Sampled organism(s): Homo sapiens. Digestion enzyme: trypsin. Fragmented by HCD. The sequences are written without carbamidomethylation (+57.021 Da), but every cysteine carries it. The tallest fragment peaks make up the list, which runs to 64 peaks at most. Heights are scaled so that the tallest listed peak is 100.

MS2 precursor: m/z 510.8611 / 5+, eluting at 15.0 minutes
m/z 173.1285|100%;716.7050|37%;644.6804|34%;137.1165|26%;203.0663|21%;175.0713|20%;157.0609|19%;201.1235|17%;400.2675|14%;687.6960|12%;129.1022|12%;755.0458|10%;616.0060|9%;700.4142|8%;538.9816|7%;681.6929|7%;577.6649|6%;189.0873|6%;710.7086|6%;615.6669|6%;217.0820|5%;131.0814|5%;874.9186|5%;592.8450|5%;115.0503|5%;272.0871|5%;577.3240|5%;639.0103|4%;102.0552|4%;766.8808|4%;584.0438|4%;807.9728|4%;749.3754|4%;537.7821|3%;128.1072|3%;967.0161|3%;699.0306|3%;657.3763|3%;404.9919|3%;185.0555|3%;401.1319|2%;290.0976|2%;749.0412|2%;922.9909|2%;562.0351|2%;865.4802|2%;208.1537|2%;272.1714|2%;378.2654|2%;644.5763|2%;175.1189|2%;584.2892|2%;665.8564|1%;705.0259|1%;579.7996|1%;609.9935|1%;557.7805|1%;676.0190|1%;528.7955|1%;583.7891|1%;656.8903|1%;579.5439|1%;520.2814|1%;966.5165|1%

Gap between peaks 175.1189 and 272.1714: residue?
With a residue mass of 97.0528, proline (P) matches the gap of 97.0525.

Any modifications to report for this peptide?
Negative.

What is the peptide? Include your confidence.
1) SLSDSESDDSKSKKKRDAADKPR (99%)

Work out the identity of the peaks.
173.13,a2
716.71,y19³⁺
644.68,y17³⁺
203.07,int. SD
175.07,int. SD-CO
201.12,b2
400.27,y3
687.70,y18³⁺
755.05,y20³⁺
616.01,y16³⁺ M+1
700.41,y12²⁺
538.98,y14³⁺
189.09,int. SE-CO
615.67,y16³⁺
217.08,int. SE
592.85,y10²⁺
272.09,int. SDS-H2O
577.32,y15³⁺
102.06,immonium E
807.97,y14²⁺
657.38,y6
185.06,int. SD-H2O
290.10,int. SDS
922.99,y16²⁺
865.48,y15²⁺
272.17,y2
175.12,y1
528.80,y9²⁺
656.89,y11²⁺
520.28,y9-NH3²⁺
966.52,y17²⁺

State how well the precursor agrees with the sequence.
Calc. m/z 510.8609, error +0.4 ppm.

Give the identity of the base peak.
m/z 173.1285 is labelled a2, which refers to the first 2 residues (SL), charge 1+, minus CO.